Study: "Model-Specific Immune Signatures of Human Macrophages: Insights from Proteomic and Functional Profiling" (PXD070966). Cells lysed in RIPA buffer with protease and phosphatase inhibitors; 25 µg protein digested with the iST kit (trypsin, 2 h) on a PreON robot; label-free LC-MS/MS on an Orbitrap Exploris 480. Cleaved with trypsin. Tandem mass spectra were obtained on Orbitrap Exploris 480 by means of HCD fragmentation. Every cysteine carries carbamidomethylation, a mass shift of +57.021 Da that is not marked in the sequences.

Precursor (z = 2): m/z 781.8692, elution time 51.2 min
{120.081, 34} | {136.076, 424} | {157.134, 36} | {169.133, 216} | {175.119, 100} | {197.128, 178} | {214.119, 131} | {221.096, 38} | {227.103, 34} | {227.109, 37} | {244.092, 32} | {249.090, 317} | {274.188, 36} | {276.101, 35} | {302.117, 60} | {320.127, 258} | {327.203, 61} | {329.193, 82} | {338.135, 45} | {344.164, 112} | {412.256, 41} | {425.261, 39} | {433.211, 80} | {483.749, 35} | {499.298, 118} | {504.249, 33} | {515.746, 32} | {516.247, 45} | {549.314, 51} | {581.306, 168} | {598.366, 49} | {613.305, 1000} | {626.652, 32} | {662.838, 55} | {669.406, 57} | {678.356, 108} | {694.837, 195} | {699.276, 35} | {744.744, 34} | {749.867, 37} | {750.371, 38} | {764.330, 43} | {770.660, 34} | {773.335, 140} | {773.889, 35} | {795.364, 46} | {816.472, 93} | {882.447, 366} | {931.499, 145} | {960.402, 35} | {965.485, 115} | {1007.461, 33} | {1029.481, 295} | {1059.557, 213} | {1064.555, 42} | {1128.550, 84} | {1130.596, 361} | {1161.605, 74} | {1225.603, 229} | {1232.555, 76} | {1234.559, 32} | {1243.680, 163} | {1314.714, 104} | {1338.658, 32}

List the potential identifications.
SSYPVM(ox)GFEFQVR
Confidence: 0.99
Runners-up: none found

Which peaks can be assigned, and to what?
120.081 immonium F; 136.076 immonium Y; 169.133 internal PV-CO; 175.119 y1; 197.128 internal PV; 274.188 y2; 320.127 b3-H2O; 338.135 b3; 344.164 internal PVM(ox); 433.211 y7-NH3++; 516.247 b5-H2O; 549.314 y4; 581.306 y10-CH4SO++; 613.305 y10++; 662.838 y11-CH4SO++; 678.356 y5; 694.837 y11++; 749.867 prec-CH4SO++; 750.371 prec-CH4SO++ isotope; 882.447 y7; 965.485 y8-CH4SO; 1029.481 y8; 1064.555 y9-CH4SO; 1128.550 y9; 1161.605 y10-CH4SO; 1225.603 y10
Probably mixed in: M(ox)TALAQDFAVGLGPR [z=2] - 249.090 b2; 329.193 y3; 499.298 y5; 504.249 b5; 598.366 y6; 669.406 y7; 816.472 y8; 931.499 y9; 1059.557 y10; 1130.596 y11; 1243.680 y12; 1314.714 y13